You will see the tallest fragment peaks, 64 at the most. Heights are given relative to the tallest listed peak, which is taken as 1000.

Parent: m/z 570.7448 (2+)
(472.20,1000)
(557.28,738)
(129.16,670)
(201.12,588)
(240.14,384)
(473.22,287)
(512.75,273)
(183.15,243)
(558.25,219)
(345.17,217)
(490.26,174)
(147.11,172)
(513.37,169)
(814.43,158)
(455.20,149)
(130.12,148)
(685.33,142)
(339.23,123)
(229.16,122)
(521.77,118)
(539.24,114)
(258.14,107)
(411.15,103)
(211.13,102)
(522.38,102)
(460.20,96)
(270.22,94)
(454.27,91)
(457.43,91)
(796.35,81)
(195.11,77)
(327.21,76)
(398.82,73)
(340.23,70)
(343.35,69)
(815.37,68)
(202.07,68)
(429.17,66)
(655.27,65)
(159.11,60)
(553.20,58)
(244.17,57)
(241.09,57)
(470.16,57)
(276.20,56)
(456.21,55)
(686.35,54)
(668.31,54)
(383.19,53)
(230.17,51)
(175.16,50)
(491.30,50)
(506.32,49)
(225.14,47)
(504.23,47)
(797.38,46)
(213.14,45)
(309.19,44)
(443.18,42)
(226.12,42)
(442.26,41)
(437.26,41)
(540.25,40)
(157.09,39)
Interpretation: EVEKPDS[+79.9663]EK
Match confidence: 99%
Modified residues: phosphorylation on S7; Formula: C44H74N11O22P; Calculated monoisotopic mass: 1139.4748 Da; Matched intensity: 39%; Backbone bonds with an ion: 5 of 8; Protein's organism: Mus musculus; Measured neutral mass: 1139.475 Da
Peak identities:
mz,ion
147.11,y1
276.20,y2
443.18,y3
655.27,y5
229.16,b2
129.16,y1-H2O
258.14,y2-H2O
345.17,y3-H3PO4
460.20,y4-H3PO4
557.28,y5-H3PO4
685.33,y6-H3PO4
814.43,y7-H3PO4
211.13,b2-H2O
201.12,a2
521.77,precursor-H3PO4(2+)
686.35,y6-H3PO4 isotope
815.37,y7-H3PO4 isotope

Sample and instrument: In terms of species, the sample is from Mus musculus. Source instrument: Orbitrap Fusion Lumos. Fragment tolerance: 0.5 m/z.